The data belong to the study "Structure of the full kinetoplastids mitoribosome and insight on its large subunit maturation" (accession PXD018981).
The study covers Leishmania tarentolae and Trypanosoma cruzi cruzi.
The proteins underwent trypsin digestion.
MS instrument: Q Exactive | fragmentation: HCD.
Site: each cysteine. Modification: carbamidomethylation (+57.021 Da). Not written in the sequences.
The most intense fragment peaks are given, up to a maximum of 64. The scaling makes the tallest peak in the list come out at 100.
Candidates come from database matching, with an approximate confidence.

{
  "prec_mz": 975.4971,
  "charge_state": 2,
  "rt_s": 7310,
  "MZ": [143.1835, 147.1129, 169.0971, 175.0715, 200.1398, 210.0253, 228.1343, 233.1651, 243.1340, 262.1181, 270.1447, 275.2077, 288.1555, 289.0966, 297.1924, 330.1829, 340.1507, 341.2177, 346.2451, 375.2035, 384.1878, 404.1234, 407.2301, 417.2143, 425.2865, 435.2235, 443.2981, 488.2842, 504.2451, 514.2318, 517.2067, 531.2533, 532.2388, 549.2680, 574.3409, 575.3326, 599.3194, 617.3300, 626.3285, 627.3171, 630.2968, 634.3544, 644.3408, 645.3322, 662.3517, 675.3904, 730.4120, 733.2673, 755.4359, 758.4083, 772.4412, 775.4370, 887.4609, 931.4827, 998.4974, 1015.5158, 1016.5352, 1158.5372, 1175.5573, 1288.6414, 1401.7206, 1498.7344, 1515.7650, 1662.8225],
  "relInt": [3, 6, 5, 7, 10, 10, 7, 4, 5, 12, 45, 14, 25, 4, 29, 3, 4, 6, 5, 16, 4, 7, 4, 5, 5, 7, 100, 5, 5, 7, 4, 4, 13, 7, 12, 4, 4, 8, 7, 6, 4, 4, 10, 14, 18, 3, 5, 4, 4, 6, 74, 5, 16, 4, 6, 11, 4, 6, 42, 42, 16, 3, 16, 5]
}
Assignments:
mz,ion
147.11,y1
169.10,int(PA)
175.07,b2
200.14,int(AK)
228.13,int(NL)
262.12,int(FN)
270.14,b3-H2O
275.21,y2
288.16,b3
289.10,int(CQ)
297.19,int(PAK)
341.22,int(NLL)
346.25,y3
375.20,int(LFN)
404.12,int(CQD)
407.23,a4
417.21,b4-H2O
425.29,y4-H2O
435.22,b4
443.30,y4
488.28,int(LFNL)
517.21,int(LCQD)
531.25,b5-H2O
532.24,b5-NH3
549.27,b5
574.34,y5
634.35,a6
644.34,b6-H2O
662.35,b6
675.39,y6
758.41,b7-NH3
772.44,y7
775.44,b7
887.46,y8
998.50,y9-NH3
1015.52,y9
1158.54,y10-NH3
1175.56,y10
1288.64,y11
1401.72,y12
1498.73,y13-NH3
1515.77,y13
1662.82,y14
Putative peptide: SSLFNLLCQDPTMPAKK [99%]
Mods: only the fixed ones
Formula: C85H140N22O26S2
Mass error: +2.4 ppm
Intensity explained: 85%
Bonds covered: 15 of 16
Source protein: GTP-binding protein-like protein (LtaPh_2602600, A0A640KJ98)
Residues: 149-165
Organism: Leishmania tarentolae
Observed mass: 1948.980 Da